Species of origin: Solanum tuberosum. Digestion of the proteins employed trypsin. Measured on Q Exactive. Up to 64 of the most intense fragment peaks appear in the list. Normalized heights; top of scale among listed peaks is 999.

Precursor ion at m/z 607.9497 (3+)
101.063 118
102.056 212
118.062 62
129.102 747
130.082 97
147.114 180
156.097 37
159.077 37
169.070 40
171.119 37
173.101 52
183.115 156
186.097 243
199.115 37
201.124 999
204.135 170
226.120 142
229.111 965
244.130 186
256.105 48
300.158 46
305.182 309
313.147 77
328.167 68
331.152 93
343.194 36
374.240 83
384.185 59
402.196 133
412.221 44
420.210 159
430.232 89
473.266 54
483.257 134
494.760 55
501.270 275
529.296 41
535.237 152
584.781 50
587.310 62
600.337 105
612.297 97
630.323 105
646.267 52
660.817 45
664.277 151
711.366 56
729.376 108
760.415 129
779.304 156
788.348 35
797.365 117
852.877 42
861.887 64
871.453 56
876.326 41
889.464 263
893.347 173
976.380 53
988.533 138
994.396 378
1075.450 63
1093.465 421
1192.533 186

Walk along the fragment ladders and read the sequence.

At charge 3+, a precursor m/z of 607.9497 gives a neutral mass of 1820.827 Da.

y ladder from the C-terminus, baseline water + proton = 19.018:
y1 147.114: +128.096 = K
y2 204.135: +57.021 = G
y3 305.182: +101.047 = T
y4 420.210: +115.028 = D
y5 535.237: +115.027 = D
y6 664.277: +129.040 = E
y7 779.304: +115.027 = D
y8 893.347: +114.043 = N
y9 994.396: +101.049 = T
y10 1093.465: +99.069 = V
y11 1192.533: +99.068 = V
Spacing between the final y ion and MH+: 629.30 = a stretch that the mass alone does not identify

Reading the b ions from the N-terminus, with a proton (1.007) as the start:
b ion 300.158: +299.151 = possibly L/I + W
b ion 729.376: +429.218 = a stretch that the mass alone does not identify

Joining the ladders at b 300.158 and y 1192.533: 330.15 = a stretch that the mass alone does not identify

Sequence with mass gaps: [299.151 Da][330.15 Da]VVTNDEDDTGK.

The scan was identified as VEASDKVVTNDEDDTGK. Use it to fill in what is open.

- VEA: calculated 299.148, observed 299.151
- SDK: calculated 330.154, observed 330.15
Whole peptide: calculated 1820.828 Da, measured 1820.827.

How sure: high, 99%
Fragment matches: 102.06: imm E, 129.10: y1-18, 147.11: y1, 159.08: AS internal, 201.12: a2, 204.14: y2, 244.13: DK internal, 300.16: b3, 305.18: y3, 402.20: y4-18, 420.21: y4, 430.23: SDKV internal, 535.24: y5, 612.30: b6-18, 646.27: y6-18, 660.82: y12^2+, 664.28: y6, 711.37: b7-18, 729.38: b7, 779.30: y7, 797.37: y15^2+, 852.88: y16-18^2+, 861.89: y16^2+, 876.33: y8-17, 893.35: y8, 976.38: y9-18, 994.40: y9, 1075.45: y10-18, 1093.47: y10, 1192.53: y11